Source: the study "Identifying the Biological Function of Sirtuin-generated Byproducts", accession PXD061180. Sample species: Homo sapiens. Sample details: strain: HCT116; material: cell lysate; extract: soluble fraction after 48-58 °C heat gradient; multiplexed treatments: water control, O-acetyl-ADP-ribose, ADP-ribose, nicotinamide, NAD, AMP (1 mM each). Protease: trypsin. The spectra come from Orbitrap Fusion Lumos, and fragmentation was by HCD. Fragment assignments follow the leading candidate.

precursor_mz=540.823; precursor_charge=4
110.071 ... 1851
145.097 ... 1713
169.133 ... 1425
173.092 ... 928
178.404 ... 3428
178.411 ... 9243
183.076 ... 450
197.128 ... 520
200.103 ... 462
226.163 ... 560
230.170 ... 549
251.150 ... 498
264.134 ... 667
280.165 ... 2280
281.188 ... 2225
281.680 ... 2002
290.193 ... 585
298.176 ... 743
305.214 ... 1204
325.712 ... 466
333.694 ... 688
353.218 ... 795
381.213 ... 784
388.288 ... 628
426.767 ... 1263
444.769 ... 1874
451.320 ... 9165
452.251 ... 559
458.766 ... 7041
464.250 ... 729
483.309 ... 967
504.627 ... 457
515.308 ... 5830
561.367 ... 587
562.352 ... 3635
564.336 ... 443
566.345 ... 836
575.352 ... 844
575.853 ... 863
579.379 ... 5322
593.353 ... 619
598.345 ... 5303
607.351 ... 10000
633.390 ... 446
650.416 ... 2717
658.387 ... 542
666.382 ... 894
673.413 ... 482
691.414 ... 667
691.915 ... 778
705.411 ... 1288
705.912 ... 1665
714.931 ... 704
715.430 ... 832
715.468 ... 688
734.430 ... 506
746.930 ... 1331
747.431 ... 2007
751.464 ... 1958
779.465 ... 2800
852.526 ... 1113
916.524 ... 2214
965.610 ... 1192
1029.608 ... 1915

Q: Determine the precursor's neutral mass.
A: Computed: 2159.263 Da. Method: (m/z − 1.00728) × 4.

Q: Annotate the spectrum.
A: 607.351 = b8++ | 451.320 = y1 | 458.766 = b5++ | 515.308 = b6++ | 579.379 = y2 | 598.345 = b8-H2O++ | 562.352 = y2-NH3 | 779.465 = b4 | 650.416 = y3 | 280.165 = int LPS-H2O | 916.524 = b5 | 747.431 = b11-H2O++ isotope | 281.680 = y2-NH3++ | 751.464 = y4 | 1029.608 = b6 | 110.071 = imm H | 145.097 = int TA-CO | 705.912 = b10++ isotope | 169.133 = int PV-CO | 746.930 = b11-H2O++ | 705.411 = b10++ | 305.214 = tag ion | 965.610 = b6-CH4SO | 852.526 = b5-CH4SO | 173.092 = int TA | 666.382 = b3 | 381.213 = int PSPV | 691.915 = y10++ isotope | 298.176 = int LPS | 715.468 = b4-CH4SO | 691.414 = y10++ | 561.367 = y2-H2O | 290.193 = y2++ | 226.163 = y1++ | 452.251 = b1 | 197.128 = int PV | 734.430 = y4-NH3 | 251.150 = int IH | 325.712 = y3++ | 200.103 = int AQ | 633.390 = y3-NH3

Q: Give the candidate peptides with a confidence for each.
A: {"[TMTpro]-M[Oxidation]ITIHLPSPVTAQK[TMTpro]": "99%"}

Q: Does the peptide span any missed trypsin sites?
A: No missed cleavages.

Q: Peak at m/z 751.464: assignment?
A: The ion y4 gives the peak at m/z 751.464; it corresponds to the last 4 residues (TAQK), charge 1+.

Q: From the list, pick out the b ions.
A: b1, b3, b4, b5, b6, b8 and b10.